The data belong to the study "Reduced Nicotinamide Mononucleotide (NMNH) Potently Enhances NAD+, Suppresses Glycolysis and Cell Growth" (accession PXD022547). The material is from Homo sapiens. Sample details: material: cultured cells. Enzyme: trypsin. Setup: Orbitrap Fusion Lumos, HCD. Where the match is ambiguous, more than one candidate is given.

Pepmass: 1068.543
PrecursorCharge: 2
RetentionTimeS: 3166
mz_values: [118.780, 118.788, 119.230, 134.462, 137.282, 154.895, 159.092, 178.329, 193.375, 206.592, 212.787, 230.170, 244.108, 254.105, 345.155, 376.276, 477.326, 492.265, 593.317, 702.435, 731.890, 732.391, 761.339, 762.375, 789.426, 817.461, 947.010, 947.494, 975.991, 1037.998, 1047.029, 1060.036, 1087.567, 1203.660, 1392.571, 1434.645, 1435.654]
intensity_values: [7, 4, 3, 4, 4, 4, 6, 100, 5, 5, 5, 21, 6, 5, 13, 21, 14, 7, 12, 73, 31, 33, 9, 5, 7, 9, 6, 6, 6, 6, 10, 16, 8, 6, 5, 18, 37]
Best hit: WGTLTDC[Carbamidomethyl]VVMRDPQTK[TMT6plex]
Probability correct: 0.99
Other possibilities: none close
Mods: carbamidomethylation on C7 and a TMT 6/10/11-plex tag on K16 | Molecular formula: C89[13C]4H151N24[15N]O28S2 | Monoisotopic mass: 2135.0706 Da | Explained intensity: 51% | Backbone bonds with an ion: 8 of 15 | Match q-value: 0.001 | From protein: Heterogeneous nuclear ribonucleoprotein A3 (HNRNPA3, P51991) | Residues: 58-73 | Taxon: Homo sapiens | Measured neutral mass: 2135.071 Da | Residues the ladder does not order: W1-G2, L4-D6, C7-V8, V9-R11, P13-Q14
Fragment assignments: {"159.092": "imm. W", "230.170": "intact tag", "244.108": "b2+", "345.155": "b3+", "376.276": "y1+", "477.326": "y2+", "702.435": "y4+", "731.890": "y10++", "732.391": "y10++ M+1", "817.461": "y5+", "1060.036": "precursor-NH3++", "1087.567": "y7-NH3+", "1203.660": "y8+", "1434.645": "b12+"}